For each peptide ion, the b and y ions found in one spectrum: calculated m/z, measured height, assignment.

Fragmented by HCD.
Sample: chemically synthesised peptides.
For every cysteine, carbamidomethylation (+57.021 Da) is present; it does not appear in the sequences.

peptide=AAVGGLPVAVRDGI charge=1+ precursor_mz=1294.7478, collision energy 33
[242.150] 0.054 = b3
[299.171] 0.108 = b4
[356.193] 0.243 = b5
[460.251] 0.216 = y4
[469.277] 0.541 = b6
[559.320] 0.135 = y5
[566.330] 0.189 = b7
[630.357] 0.189 = y6
[665.398] 0.243 = b8
[736.435] 0.216 = b9
[826.478] 0.487 = y8
[835.504] 0.081 = b10
[939.562] 0.108 = y9
[991.605] 0.351 = b11
[996.584] 0.135 = y10
[1053.605] 0.135 = y11
[1106.632] 1.000 = b12
[1152.674] 0.108 = y12
[1163.653] 0.108 = b13
[1223.711] 0.054 = y13

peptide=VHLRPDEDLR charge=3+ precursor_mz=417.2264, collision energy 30
[175.119] 0.125 = y1
[237.135] 0.227 = b2
[253.664] 0.011 = b4²⁺
[288.203] 1.000 = y2
[350.219] 0.023 = b3
[372.680] 0.034 = y6²⁺
[403.230] 0.034 = y3
[450.730] 0.091 = y7²⁺
[481.738] 0.045 = b8²⁺
[507.272] 0.807 = y8²⁺
[532.273] 0.091 = y4
[575.802] 0.330 = y9²⁺
[647.299] 0.023 = y5
[744.352] 0.148 = y6

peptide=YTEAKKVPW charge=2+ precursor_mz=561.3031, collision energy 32
[205.097] 0.220 = y1
[265.118] 0.190 = b2
[302.150] 1.000 = y2
[364.726] 0.030 = y6²⁺
[394.161] 0.060 = b3
[401.218] 0.040 = y3
[429.248] 0.090 = y7²⁺
[459.258] 0.050 = b8²⁺
[465.198] 0.050 = b4
[479.771] 0.330 = y8²⁺
[529.313] 0.030 = y4
[593.293] 0.040 = b5
[657.408] 0.220 = y5
[721.388] 0.120 = b6
[728.445] 0.090 = y6
[820.456] 0.380 = b7
[857.488] 0.110 = y7

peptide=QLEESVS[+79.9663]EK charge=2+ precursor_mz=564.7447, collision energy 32
[147.113] 1.000 = y1
[242.150] 0.170 = b2
[276.155] 0.190 = y2
[443.154] 0.250 = y3
[629.254] 0.420 = y5
[887.339] 0.150 = y7
[1000.423] 0.090 = y8

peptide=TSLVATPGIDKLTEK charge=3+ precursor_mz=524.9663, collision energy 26
[147.113] 0.030 = y1
[189.087] 0.390 = b2
[276.155] 0.010 = y2
[302.171] 0.190 = b3
[377.203] 0.020 = y3
[401.239] 0.060 = b4
[452.261] 0.010 = y8²⁺
[472.277] 0.020 = b5
[490.287] 0.020 = y4
[500.787] 1.000 = y9²⁺
[542.306] 0.060 = b11²⁺
[551.311] 0.390 = y10²⁺
[586.830] 0.880 = y11²⁺
[618.382] 0.040 = y5
[636.364] 0.920 = y12²⁺
[692.906] 0.650 = y13²⁺
[733.409] 0.040 = y6
[736.422] 0.140 = y14²⁺
[903.515] 0.030 = y8
[1000.567] 0.270 = y9
[1101.615] 0.030 = y10
[1172.652] 0.050 = y11

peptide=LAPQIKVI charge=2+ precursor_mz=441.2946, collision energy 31
[132.102] 0.240 = y1
[185.128] 0.190 = b2
[231.170] 0.070 = y2
[349.234] 1.000 = y6²⁺
[359.265] 0.110 = y3
[384.753] 0.020 = y7²⁺
[472.349] 0.130 = y4
[600.408] 0.100 = y5
[697.461] 0.210 = y6
[768.498] 0.020 = y7

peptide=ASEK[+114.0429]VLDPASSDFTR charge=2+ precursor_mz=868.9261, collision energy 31
[175.119] 0.030 = y1
[276.167] 0.010 = y2
[423.235] 0.060 = y3
[530.257] 0.090 = b4
[538.262] 0.020 = y4
[625.294] 0.030 = y5
[629.325] 0.130 = b5
[712.326] 0.040 = y6
[725.370] 0.050 = y12²⁺
[742.409] 0.060 = b6
[783.363] 0.040 = y7
[789.892] 0.010 = y13²⁺
[857.436] 0.080 = b7
[880.416] 1.000 = y8
[995.443] 0.320 = y9
[1025.526] 0.010 = b9
[1108.527] 0.430 = y10
[1207.595] 0.220 = y11
[1449.733] 0.010 = y12

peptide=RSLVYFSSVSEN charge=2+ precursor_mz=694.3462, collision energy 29
[133.061] 1.000 = y1
[262.103] 0.170 = y2
[349.135] 0.490 = y3
[357.224] 0.090 = b3
[383.716] 0.190 = b6²⁺
[456.293] 0.550 = b4
[563.798] 0.120 = b10²⁺
[619.356] 0.650 = b5
[622.268] 0.070 = y6
[766.425] 0.480 = b6
[853.457] 0.330 = b7
[940.489] 0.590 = b8
[1039.557] 0.960 = b9
[1126.589] 0.320 = b10
[1255.632] 0.350 = b11

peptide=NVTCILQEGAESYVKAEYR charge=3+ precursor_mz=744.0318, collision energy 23
[214.119] 0.300 = b2
[315.166] 0.067 = b3
[338.182] 0.033 = y2
[475.197] 0.033 = b4
[538.262] 0.011 = y4
[588.281] 0.044 = b5
[608.304] 0.011 = y10²⁺
[636.815] 0.089 = y11²⁺
[666.357] 0.011 = y5
[701.336] 0.111 = y12²⁺
[765.365] 0.167 = y13²⁺
[821.907] 0.344 = y14²⁺
[829.424] 0.022 = b7
[878.449] 0.200 = y15²⁺
[958.466] 0.300 = b8
[1008.988] 1.000 = y17²⁺
[1015.488] 0.011 = b9

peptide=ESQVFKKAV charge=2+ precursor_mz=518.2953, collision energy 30
[118.086] 0.220 = y1
[189.123] 0.520 = y2
[317.218] 0.520 = y3
[345.140] 0.250 = b3
[410.258] 0.260 = y7²⁺
[444.209] 0.120 = b4
[445.313] 0.310 = y4
[453.774] 0.930 = y8²⁺
[459.756] 0.690 = b8²⁺
[592.382] 1.000 = y5
[691.450] 0.550 = y6
[819.509] 0.170 = y7
[847.467] 0.190 = b7
[918.504] 0.160 = b8

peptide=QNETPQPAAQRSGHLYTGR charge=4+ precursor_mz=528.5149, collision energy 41
[175.119] 1.000 = y1
[232.140] 0.190 = y2
[243.109] 0.120 = b2
[305.171] 0.080 = y5²⁺
[333.188] 0.360 = y3
[372.151] 0.080 = b3
[373.701] 0.050 = y6²⁺
[471.916] 0.020 = y13³⁺
[473.199] 0.090 = b4
[496.251] 0.630 = y4
[523.778] 0.070 = y9²⁺
[587.807] 0.060 = y10²⁺
[609.336] 0.490 = y5
[623.326] 0.230 = y11²⁺
[658.845] 0.340 = y12²⁺
[707.371] 0.820 = y13²⁺
[746.394] 0.120 = y6
[771.400] 0.060 = y14²⁺
[803.416] 0.190 = y7
[890.448] 0.450 = y8